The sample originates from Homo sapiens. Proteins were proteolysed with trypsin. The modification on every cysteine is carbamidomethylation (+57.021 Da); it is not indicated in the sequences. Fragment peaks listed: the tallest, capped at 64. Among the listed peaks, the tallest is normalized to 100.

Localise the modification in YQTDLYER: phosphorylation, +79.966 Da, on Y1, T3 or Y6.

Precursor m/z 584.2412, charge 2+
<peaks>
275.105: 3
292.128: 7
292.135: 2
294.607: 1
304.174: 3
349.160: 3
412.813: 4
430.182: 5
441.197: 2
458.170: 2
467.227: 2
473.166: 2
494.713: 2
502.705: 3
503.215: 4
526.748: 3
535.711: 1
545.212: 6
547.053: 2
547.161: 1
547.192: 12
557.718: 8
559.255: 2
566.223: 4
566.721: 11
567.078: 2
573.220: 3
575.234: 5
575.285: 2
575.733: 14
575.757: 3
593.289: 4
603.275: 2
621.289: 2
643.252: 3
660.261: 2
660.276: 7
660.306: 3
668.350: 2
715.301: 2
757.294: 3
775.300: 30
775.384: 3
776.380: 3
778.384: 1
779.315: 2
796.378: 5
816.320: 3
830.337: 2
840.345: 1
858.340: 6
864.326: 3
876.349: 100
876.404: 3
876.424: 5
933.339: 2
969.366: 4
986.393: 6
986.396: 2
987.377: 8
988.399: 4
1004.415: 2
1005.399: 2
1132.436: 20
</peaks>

The modification resides on Y6; written in full, YQTDLY[Phospho]ER. y3 at 547.192, y4 at 660.276 and y5 at 775.300 will fit Y6 but will not fit T3. The assignment to Y6 agrees with y3 at 547.192, y5 at 775.300 and y6 at 876.349, while the assignment to Y1 does not.

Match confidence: secure
Ion assignments:
876.349: y6
775.300: y5
575.733: p-NH3++
547.192: y3
987.377: y7-NH3
292.128: b2
660.276: y4
858.340: y6-H2O
575.234: p-H2O++
593.289: a5
275.105: b2-NH3
757.294: y5-H2O
643.252: y4-NH3
502.705: y7++
864.326: b6
1004.415: y7
603.275: b5-H2O
621.289: b5
986.396: y7-H2O